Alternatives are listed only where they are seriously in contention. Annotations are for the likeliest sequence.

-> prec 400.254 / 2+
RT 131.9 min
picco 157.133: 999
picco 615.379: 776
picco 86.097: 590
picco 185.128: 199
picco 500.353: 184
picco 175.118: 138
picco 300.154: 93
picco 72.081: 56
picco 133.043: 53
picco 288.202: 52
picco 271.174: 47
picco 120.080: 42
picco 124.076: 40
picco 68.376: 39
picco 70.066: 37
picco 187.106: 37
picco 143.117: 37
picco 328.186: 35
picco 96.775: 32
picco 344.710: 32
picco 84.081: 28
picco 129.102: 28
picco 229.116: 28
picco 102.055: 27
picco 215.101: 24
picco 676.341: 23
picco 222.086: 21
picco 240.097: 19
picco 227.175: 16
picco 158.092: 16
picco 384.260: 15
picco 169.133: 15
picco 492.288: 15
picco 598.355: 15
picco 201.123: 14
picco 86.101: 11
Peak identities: 175.118 [y1], 288.202 [y2], 500.353 [y4], 615.379 [y5], 185.128 [b2], 300.154 [b3], 158.092 [y1-NH3], 271.174 [y2-NH3], 384.260 [y3-NH3], 598.355 [y5-NH3], 157.133 [a2], 187.106 [internal DV-CO], 201.123 [internal ID-CO], 215.101 [internal DV], 227.175 [internal IL], 229.116 [internal ID], 328.186 [internal IDV], 72.081 [Imm-V], 86.097 [Imm-L/I]
Peptide: AIDVILR (prob. 85%)
Modified residues: none | Monoisotopic mass: 798.4963 Da | Matched intensity: 87% | Observed mass: 798.493 Da

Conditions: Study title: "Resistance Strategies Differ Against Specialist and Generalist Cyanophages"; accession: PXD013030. The digesting enzyme was trypsin. The fragmentation method was HCD, and the measurements were made on Q Exactive.